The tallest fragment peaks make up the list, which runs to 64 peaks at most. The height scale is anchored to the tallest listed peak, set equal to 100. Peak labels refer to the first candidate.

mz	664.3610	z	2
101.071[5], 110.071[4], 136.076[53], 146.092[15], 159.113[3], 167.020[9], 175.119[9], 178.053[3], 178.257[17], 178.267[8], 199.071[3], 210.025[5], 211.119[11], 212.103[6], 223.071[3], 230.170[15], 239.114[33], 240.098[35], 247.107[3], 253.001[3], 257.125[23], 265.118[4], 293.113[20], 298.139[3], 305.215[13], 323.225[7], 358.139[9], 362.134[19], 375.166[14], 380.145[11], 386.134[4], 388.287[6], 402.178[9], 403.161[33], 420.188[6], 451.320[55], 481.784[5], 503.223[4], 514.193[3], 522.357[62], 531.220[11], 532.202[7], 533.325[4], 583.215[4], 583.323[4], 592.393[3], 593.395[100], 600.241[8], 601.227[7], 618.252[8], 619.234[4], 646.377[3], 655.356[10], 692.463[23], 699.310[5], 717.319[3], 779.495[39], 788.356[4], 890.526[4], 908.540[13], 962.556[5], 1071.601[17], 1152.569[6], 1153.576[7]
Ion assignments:
| m/z | ion |
|---|---|
| 451.320 | y1 +K(tmtpro) |
| 522.357 | y2 +A |
| 593.395 | y3 +A |
| 692.463 | y4 +V |
| 779.495 | y5 +S |
| 908.540 | y6 +E |
| 1071.601 | y7 +Y |
| 257.125 | b2 +QQ |
| 420.188 | b3 +Y |
| 890.526 | y6-H2O |
| 239.114 | b2-H2O |
| 240.098 | b2-NH3 |
| 402.178 | b3-H2O |
| 403.161 | b3-NH3 |
| 531.220 | b4-H2O |
| 532.202 | b4-NH3 |
| 618.252 | b5-H2O |
| 619.234 | b5-NH3 |
| 717.319 | b6-H2O |
| 788.356 | b7-H2O |
| 101.071 | a1 |
| 655.356 | parent-H2O(2+) |
| 265.118 | YE-CO internal |
| 293.113 | YE internal |
| 362.134 | YES-H2O internal |
| 380.145 | YES internal |
| 136.076 | immonium Y |
| 305.215 | cleaved tag |
Suggested sequence: QQYESVAAK(tmtpro)
Conf.: 0.99
Alternatives: none in contention
Mods: a TMTpro tag on K9; Explained intensity: 73%; Bond coverage: 7 of 8; Protein match: Vimentin (Vim, P20152); Organism: Mus musculus; Neutral mass: 1326.707 Da; Order taken from the database: none

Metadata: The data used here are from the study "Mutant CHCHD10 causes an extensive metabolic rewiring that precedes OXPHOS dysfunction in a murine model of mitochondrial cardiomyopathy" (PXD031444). Sample origin: Mus musculus. Experimental condition: material: heart. Digestion protease: trypsin. Instrument = Orbitrap Fusion Lumos; fragmentation = HCD.